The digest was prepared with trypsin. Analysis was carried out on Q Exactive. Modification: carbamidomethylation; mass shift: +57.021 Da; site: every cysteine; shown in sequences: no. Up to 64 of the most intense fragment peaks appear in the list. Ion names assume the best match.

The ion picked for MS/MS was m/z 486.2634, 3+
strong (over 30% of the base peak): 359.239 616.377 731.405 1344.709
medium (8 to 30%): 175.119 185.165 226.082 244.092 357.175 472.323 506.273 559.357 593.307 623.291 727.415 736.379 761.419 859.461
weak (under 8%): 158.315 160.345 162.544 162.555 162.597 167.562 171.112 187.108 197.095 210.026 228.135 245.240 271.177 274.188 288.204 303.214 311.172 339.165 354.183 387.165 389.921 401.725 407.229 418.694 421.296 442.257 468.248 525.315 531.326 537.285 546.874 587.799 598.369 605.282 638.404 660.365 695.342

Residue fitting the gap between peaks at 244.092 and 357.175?
The gap equals 113.083 and corresponds to leucine or isoleucine (L/I), which has a residue mass of 113.084.

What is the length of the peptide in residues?
Residues: 13.

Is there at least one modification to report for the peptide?
No reportable modification.

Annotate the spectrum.
ion	m/z
y1	175.119
b2-H2O	226.082
internal NL	228.135
b2	244.092
y2-NH3	271.177
y2	288.204
b3-H2O	339.165
b3	357.175
y3	359.239
y4	472.323
y5	559.357
y6-H2O	598.369
y6	616.377
y7-NH3	727.415

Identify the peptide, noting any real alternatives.
1) ENLLNEQGSIALR (near certain)

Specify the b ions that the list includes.
b2 and b3.

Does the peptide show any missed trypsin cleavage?
None present.